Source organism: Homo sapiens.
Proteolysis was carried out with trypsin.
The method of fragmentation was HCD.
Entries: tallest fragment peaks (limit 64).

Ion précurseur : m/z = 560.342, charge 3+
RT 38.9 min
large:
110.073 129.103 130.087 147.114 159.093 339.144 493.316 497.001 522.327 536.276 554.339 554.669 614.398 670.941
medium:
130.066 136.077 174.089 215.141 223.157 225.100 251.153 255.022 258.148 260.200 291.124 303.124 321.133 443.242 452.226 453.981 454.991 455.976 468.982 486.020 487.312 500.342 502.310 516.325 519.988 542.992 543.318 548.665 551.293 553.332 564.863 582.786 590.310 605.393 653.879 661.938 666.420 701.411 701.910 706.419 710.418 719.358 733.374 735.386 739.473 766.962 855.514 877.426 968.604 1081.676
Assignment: NSHIVEASIRAKLIK
Match confidence: confident
Modified residues: none; Molecular formula: C74H131N23O21; Matched intensity: 63%; Cleavages seen: 9 of 14; Measured neutral mass: 1678.004 Da; Residues the ladder does not order: A7-K12
Identified fragments:
imm. H 110.073
y1-18 129.103
y1-17 130.087
y1 147.114
a2 174.089
int HI-28 223.157
int SH 225.100
int HI 251.153
y2 260.200
b3-18 321.133
b3 339.144
b4 452.226
y13^3+ 493.316
y9^2+ 500.342
y14^3+ 522.327
b5 551.293
prec-18^3+ 554.339
prec-17^3+ 554.669
y10^2+ 564.863
y11-18^2+ 605.393
y11^2+ 614.398
b12^2+ 653.879
y12-18^2+ 661.938
y12^2+ 670.941
b13-18^2+ 701.411
b13-17^2+ 701.910
b13^2+ 710.418
b7-18 733.374
y13^2+ 739.473
b14^2+ 766.962